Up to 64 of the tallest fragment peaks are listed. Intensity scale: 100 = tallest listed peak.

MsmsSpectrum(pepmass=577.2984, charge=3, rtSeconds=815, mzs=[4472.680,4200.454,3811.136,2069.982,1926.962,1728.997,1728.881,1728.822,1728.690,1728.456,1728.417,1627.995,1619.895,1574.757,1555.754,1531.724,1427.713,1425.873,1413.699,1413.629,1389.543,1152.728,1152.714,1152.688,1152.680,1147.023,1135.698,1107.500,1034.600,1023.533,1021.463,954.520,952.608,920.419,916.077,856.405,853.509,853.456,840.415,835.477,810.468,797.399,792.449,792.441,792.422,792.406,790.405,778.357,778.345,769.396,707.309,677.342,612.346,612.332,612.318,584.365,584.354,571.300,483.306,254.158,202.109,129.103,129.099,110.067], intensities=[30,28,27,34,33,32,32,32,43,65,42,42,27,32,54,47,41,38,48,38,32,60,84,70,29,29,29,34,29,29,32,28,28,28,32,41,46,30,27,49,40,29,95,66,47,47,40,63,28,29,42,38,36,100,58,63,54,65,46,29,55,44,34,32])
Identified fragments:
707.309,y6
778.357,y7
920.419,y9
1021.463,y10
483.306,b4
612.346,b5
810.468,b7
1023.533,b10
1574.757,b15
1555.754,y15-H2O
792.441,b7-H2O
612.318,b12-H2O++
571.300,precursor-H2O+++
Call: RVINEPTAAAM[+15.9949]AYGLH (prob. 90%)
Calculated mass: 1728.8617 Da | Matched intensity: 22% | Taxon: Homo sapiens | Observed mass: 1728.873 Da | Order not fixed by the main ion series: R1-N4, M11-L15

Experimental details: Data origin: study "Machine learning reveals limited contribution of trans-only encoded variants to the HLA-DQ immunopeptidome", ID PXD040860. The sample originates from Homo sapiens. Sample conditions: run type: fraction series; strain: IHW09013; material: HLA-homozygous B lymphoblastoid cells; medium: RPMI with 15% fetal bovine serum and sodium pyruvate; extract: HLA-DQ-bound peptides (SPVL3 antibody affinity eluate); fraction: RP-HPLC fraction 21. The peptides went into the measurement without being digested by a protease. These spectra were measured on TripleTOF 5600.